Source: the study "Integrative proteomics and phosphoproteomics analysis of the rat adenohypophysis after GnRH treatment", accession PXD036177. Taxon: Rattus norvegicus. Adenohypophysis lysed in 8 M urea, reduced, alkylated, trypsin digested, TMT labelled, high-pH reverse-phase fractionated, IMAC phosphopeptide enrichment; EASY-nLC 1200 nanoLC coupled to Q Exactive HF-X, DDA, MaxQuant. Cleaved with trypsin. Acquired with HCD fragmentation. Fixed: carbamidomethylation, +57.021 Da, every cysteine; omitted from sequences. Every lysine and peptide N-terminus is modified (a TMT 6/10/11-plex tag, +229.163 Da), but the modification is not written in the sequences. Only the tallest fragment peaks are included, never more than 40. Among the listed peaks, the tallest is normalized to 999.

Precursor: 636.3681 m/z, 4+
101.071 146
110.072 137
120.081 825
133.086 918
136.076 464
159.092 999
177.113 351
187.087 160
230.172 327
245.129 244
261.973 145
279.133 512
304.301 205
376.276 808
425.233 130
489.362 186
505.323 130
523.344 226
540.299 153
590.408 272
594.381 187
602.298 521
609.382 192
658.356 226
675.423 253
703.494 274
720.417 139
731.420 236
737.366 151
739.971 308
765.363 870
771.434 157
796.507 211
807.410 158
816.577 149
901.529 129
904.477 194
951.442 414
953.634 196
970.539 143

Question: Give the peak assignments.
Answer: 376.276 is y1+, 489.362 is y2+, 590.408 is y3+, 703.494 is y4+, 816.577 is y5+, 953.634 is y6+, 739.971 is y11++, 796.507 is y12++, 602.298 is b4+, 765.363 is b5+, 951.442 is b6+, 737.366 is a5+, 101.071 is imm(Q), 110.072 is imm(H), 136.076 is imm(Y), 159.092 is imm(W), 230.172 is cleaved tag

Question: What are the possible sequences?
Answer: ADGEYWLGLQNLHLLTLK 99%

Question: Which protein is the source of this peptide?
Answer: Microfibril associated protein 4 (Mfap4, G3V6A9), residues 174 to 191.

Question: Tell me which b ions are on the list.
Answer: b4, b5 and b6.